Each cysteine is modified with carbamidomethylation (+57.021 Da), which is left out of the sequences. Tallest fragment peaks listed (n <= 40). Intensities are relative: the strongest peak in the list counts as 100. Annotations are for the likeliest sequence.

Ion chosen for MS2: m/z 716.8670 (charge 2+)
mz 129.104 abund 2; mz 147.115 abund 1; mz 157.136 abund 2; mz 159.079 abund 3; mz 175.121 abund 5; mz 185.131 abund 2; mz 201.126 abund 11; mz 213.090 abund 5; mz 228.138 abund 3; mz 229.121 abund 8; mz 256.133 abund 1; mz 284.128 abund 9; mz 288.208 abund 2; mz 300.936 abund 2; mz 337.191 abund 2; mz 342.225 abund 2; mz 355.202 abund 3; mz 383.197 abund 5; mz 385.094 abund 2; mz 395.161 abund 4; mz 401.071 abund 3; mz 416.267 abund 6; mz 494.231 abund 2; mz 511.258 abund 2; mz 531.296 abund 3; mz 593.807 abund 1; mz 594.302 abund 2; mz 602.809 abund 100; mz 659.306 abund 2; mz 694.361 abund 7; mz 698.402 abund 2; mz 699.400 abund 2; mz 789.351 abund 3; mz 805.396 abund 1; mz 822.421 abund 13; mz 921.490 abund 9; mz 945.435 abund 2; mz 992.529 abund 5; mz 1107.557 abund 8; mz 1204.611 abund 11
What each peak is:
- y1, 175.121
- a2, 201.126
- internal PN(deam), 213.090
- internal VQ, 228.138
- b2, 229.121
- internal PN(deam)A, 284.128
- internal PN(deam)AV, 383.197
- y3, 416.267
- b5-H2O, 494.231
- internal PN(deam)AVQ, 511.258
- y4, 531.296
- y10-H2O²⁺, 593.807
- y10-NH3²⁺, 594.302
- y10²⁺, 602.809
- y5, 694.361
- y6-NH3, 805.396
- y6, 822.421
- y7, 921.490
- y8, 992.529
- y9, 1107.557
- y10, 1204.611
Candidates:
1. VEPN(deam)AVQYDLQR, 99%
Bonds covered: 9 of 11

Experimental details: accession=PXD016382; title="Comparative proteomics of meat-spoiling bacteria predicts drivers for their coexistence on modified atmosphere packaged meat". Proteins were digested with trypsin. The measurements used Q Exactive HF-X as the mass spectrometer and HCD for fragmentation.